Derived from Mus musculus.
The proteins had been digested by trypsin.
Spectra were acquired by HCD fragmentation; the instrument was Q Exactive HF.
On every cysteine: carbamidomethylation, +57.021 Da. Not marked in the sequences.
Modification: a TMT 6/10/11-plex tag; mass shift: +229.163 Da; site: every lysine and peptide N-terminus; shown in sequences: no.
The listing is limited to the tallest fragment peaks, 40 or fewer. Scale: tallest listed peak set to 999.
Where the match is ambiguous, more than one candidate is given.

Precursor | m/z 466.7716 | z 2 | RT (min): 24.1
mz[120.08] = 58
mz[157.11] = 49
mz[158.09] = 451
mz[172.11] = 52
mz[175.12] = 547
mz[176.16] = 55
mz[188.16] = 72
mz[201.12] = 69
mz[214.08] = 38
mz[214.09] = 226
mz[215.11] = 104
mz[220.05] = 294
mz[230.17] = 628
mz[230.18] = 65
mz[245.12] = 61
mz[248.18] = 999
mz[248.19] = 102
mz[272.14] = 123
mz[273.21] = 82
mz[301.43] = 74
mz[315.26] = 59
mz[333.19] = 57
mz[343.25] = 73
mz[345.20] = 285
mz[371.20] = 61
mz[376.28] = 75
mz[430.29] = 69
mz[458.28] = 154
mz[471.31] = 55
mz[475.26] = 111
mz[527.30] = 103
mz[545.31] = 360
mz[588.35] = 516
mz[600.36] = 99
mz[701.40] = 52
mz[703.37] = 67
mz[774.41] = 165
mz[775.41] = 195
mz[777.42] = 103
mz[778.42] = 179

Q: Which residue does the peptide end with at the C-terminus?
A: Arginine, written R.

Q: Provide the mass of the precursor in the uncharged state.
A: 931.529 Da = 2 × (m/z − 1.00728).

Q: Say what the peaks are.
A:
175.12	y1
475.26	y5
588.35	y6
345.20	b1
458.28	b2
545.31	b3
701.40	b5
157.11	y1-H2O
158.09	y1-NH3
215.11	y2-NH3
272.14	y3-NH3
371.20	y4-NH3
527.30	b3-H2O
430.29	a2
201.12	IS internal
230.17	tag ion

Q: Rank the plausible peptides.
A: DISVGGR - 0.98

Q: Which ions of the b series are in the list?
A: b1, b2, b3 and b5.

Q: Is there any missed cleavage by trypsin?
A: Missed sites: 0.

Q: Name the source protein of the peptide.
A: Laminin subunit alpha-3 (Lama3, Q61789), residues 289 to 295.